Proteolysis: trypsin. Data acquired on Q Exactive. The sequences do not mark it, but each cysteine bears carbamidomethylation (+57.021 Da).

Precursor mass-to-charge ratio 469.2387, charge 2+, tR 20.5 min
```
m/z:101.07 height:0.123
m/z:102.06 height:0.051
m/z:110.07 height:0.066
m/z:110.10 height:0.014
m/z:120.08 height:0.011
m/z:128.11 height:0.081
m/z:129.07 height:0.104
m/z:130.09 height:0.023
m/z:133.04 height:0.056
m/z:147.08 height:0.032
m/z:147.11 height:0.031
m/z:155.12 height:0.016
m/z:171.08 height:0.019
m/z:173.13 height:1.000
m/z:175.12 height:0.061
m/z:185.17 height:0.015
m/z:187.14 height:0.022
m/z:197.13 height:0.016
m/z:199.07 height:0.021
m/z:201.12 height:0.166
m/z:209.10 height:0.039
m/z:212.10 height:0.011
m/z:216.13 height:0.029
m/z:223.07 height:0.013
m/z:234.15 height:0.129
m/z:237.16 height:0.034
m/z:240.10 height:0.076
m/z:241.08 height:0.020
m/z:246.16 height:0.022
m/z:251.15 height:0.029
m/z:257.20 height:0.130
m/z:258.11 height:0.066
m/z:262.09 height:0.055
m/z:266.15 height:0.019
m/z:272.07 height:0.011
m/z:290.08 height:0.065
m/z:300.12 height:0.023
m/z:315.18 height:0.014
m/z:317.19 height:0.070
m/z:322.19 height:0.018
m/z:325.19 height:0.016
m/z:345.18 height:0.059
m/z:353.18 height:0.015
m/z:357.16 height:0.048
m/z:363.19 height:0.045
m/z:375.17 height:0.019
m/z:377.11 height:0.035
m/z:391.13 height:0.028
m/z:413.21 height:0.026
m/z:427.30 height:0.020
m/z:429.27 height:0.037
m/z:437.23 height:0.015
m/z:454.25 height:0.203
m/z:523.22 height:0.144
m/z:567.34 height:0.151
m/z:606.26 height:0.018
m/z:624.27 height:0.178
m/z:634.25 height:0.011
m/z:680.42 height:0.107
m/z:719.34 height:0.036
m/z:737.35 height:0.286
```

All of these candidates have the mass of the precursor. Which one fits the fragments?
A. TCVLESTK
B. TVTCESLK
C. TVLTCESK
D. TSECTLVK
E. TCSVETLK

(C)
Count of matched b and y ions: 2 for A, 3 for B, 7 for C, 1 for D and 2 for E.

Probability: 99%
Assignments: 173.13 a2; 737.35 y6; 624.27 y5; 201.12 b2; 523.22 y4; 234.15 y2; 290.08 int(CE); 345.18 y3-H2O; 133.04 imm. C(cam); 262.09 int(TC); 102.06 imm. E; 357.16 int(LTC-H2O); 363.19 y3; 719.34 y6-H2O; 377.11 int(CES); 147.11 y1; 216.13 y2-H2O; 391.13 int(TCE); 130.09 y1-NH3; 375.17 int(LTC); 606.26 y5-H2O; 272.07 int(CE-H2O)
Likely co-fragmented peptide: EQILHAAR [z=2] - 175.12 y1; 246.16 y2; 258.11 b2; 317.19 y3; 454.25 y4; 567.34 y5; 680.42 y6